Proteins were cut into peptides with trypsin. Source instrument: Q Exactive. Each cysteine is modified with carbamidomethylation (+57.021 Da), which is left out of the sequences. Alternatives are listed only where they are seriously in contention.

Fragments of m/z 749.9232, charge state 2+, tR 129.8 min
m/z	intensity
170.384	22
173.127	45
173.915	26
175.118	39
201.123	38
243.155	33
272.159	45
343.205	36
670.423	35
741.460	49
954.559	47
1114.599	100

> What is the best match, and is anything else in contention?
TVAICNVALTIPAR
Match probability: 0.99
Other candidates: n/a

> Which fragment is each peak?
173.127 a2
175.118 y1
201.123 b2
272.159 b3
343.205 y3
670.423 y6
741.460 y7
1114.599 y10

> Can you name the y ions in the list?
y1, y3, y6, y7 and y10.